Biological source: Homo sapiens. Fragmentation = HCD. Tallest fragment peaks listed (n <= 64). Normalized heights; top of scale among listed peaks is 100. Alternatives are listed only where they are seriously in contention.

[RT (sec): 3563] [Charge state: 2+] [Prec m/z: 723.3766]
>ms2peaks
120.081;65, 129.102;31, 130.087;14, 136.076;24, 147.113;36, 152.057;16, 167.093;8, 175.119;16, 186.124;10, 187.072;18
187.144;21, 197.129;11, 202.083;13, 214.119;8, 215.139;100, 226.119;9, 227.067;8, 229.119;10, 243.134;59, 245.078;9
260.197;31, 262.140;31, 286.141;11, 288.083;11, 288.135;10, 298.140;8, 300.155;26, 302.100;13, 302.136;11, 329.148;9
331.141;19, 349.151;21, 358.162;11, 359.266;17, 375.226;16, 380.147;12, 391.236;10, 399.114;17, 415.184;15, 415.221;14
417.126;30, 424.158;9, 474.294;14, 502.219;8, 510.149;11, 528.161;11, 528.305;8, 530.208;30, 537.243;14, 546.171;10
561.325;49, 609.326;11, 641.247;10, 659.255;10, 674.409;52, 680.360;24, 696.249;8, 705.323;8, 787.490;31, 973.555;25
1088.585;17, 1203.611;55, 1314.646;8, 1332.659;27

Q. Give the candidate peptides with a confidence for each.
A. IEDDGEIISDVLK
Match probability: 0.99

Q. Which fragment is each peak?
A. 129.10 = y1-H2O, 130.09 = y1-NH3, 147.11 = y1, 187.07 = int GE, 215.14 = a2, 227.07 = int ED-H2O, 243.13 = b2, 245.08 = int ED, 260.20 = y2, 288.08 = int DDG, 300.16 = int GEI, 302.10 = int DGE, 302.14 = int SDV, 358.16 = b3, 359.27 = y3, 415.18 = int DGEI, 415.22 = int ISDV, 417.13 = int EDDG, 474.29 = y4, 530.21 = b5, 561.33 = y5, 641.25 = b6-H2O, 659.26 = b6, 674.41 = y6, 787.49 = y7, 973.56 = y9, 1088.59 = y10, 1203.61 = y11, 1314.65 = y12-H2O, 1332.66 = y12

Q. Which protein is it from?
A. CD109 antigen (CD109, Q6YHK3), residues 536 to 548.

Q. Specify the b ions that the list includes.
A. b2, b3, b5 and b6.

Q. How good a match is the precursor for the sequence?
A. By calculation the m/z is 723.3721, which means an error of +6.2 ppm.